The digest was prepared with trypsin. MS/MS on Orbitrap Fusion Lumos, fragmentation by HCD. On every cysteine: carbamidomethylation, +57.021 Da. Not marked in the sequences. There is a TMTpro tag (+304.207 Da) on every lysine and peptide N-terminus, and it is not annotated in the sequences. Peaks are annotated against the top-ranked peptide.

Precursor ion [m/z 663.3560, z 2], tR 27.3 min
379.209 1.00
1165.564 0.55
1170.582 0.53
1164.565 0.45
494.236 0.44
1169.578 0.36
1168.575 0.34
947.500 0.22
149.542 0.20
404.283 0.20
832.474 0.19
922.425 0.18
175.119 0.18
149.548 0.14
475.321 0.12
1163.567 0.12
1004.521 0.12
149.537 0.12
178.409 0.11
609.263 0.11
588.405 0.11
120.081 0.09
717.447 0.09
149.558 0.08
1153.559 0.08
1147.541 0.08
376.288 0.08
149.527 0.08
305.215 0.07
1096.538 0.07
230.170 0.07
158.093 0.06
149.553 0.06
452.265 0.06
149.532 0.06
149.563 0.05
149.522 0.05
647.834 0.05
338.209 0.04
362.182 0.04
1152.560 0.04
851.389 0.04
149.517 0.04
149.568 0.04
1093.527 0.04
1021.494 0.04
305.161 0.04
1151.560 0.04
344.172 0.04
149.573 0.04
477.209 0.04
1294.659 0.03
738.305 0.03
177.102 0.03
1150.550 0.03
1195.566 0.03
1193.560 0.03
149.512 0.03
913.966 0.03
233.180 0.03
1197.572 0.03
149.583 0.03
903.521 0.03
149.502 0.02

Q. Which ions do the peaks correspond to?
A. 120.081 is imm(F), 158.093 is y1-NH3, 175.119 is y1, 305.161 is y2-NH3, 305.215 is intact tag, 362.182 is y3-NH3, 376.288 is a1, 379.209 is y3, 404.283 is b1, 475.321 is b2, 477.209 is y4-NH3, 494.236 is y4, 588.405 is b3, 609.263 is y5, 717.447 is b4, 738.305 is y6, 832.474 is b5, 851.389 is y7, 922.425 is y8, 947.500 is b6, 1004.521 is b7

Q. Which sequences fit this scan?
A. {"VALEDDGFR": "99%"}

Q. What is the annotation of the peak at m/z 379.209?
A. m/z 379.209: y3, the last 3 residues (GFR), charge 1+.

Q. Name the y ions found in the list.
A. y1, y3, y4, y5, y6, y7 and y8.

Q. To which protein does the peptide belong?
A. Protein CUSTOS (CUSTOS, Q96C57), residues 115 to 123.

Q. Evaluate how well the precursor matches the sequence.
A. The calculated value is m/z 663.3547, and the resulting error is +2.0 ppm.